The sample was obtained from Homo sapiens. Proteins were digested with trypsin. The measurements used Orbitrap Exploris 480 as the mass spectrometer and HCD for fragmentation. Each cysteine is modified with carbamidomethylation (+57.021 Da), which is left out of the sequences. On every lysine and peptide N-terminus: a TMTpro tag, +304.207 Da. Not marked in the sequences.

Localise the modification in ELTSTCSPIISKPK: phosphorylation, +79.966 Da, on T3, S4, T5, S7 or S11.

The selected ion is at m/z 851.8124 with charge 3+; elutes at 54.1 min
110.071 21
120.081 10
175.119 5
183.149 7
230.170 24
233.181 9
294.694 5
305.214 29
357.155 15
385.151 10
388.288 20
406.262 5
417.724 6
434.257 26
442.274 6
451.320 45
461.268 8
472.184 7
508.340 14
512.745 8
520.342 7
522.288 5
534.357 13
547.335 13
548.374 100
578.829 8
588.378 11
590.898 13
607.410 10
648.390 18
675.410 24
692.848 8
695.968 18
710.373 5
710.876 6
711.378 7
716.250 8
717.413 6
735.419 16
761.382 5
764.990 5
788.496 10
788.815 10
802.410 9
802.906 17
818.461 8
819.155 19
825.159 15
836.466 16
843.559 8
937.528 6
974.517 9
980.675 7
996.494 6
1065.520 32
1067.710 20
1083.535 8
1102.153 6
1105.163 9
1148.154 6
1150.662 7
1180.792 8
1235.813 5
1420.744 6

S7 bears the modification, and the peptide is ELTSTCS[Phospho]PIISKPK. Evidence: b5 at 836.466 and b6 at 996.494. Fits S7. Does not fit T5. Supporting ion data: b4 at 735.419, b5 at 836.466 and b6 at 996.494. Fit: S7, not S4. Checked against b3 at 648.390, b4 at 735.419 and b5 at 836.466: S7 fits, no fit for T3.

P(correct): 0.99
Assigned peaks: y2 548.374, y1 451.320, b7-98 1065.520, cleaved tag 305.214, b1 434.257, y4 1067.710, prec-98^3 819.155, y7^2 695.968, b3 648.390, b4 735.419, b5 836.466, y5^2 590.898, b2 547.335, y4^2 534.357, y5 1180.792, b5-18 818.461, internal-PIISK 843.559, internal-SK 520.342, y3 980.675, b4-18 717.413, b6 996.494, a1 406.262